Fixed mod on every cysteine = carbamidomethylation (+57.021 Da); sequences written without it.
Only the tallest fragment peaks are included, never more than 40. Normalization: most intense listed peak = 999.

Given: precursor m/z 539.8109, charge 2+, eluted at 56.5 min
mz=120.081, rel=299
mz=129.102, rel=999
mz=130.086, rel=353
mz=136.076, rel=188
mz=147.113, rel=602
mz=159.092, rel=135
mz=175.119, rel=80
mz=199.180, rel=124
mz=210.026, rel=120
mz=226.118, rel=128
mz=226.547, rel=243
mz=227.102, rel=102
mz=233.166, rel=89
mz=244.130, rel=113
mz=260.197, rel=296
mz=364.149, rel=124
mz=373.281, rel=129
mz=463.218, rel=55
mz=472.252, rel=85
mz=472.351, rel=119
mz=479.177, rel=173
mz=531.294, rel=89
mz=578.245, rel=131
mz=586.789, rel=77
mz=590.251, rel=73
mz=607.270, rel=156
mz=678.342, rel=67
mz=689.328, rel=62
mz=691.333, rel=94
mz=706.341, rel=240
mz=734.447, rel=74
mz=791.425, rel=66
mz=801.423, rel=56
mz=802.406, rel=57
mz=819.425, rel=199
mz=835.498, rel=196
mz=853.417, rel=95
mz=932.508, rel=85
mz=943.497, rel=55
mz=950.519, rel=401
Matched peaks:
y1 147.113
y2 260.197
y3 373.281
y4 472.351
y6 734.447
y7 835.498
y8 950.519
b2 244.130
b5 607.270
b6 706.341
b7 819.425
b8 932.508
y1-18 129.102
y1-17 130.086
b2-18 226.118
b2-17 227.102
b5-17 590.251
b7-18 801.423
b7-17 802.406
a6 678.342
precursor-17^2+ 531.294
int DTF 364.149
int TFDV 463.218
int DTFD 479.177
immonium F 120.081
Candidate: KDTFDVLLK - confident
PTMs: none
Calculated mass: 1077.6070 Da
Precursor mass error: +0.2 ppm
Matched intensity: 76%
Protein match: Large ribosomal subunit protein bL12 (rplL, A0ABX5QTP8)
Location: 57-65
Observed mass: 1077.607 Da
Order not fixed by the main ion series: F4-D5

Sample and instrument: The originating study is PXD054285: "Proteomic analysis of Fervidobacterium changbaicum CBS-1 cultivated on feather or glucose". The sample is from Fervidobacterium changbaicum. Sample details: strain: CBS-1; genome: CP026721. Enzymatic digestion was performed using trypsin. Measured on Orbitrap Exploris 480.